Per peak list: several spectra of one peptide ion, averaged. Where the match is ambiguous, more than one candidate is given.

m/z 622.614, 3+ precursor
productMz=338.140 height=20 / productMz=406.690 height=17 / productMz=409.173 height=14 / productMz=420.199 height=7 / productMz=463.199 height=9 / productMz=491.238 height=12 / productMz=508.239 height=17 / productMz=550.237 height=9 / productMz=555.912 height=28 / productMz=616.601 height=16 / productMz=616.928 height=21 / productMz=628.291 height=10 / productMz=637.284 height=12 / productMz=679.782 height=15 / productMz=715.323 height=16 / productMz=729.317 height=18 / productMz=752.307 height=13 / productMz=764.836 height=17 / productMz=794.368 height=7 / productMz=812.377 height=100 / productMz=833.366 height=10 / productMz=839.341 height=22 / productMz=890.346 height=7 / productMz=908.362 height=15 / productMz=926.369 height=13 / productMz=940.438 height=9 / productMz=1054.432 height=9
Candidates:
* AEHAVEDSSQPSHASEGK	high
Elemental formula: C75H116N24O32; Explained intensity: 95%; Bond coverage: 13 of 17
Fragment matches: 420.199 -> y4, 491.238 -> y5, 628.291 -> y6, 715.323 -> y7, 812.377 -> y8, 406.690 -> y8^2, 940.438 -> y9, 679.782 -> y13^2, 729.317 -> y14^2, 764.836 -> y15^2, 833.366 -> y16^2, 555.912 -> y16^3, 338.140 -> b3, 409.173 -> b4, 508.239 -> b5, 637.284 -> b6, 752.307 -> b7, 839.341 -> b8, 926.369 -> b9, 1054.432 -> b10, 794.368 -> y8-H2O, 908.362 -> b9-H2O, 616.601 -> precursor-H2O^3, 616.928 -> precursor-NH3^3

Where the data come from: The sample was sourced from Zea mays. The technique used to fragment the peptides was CID.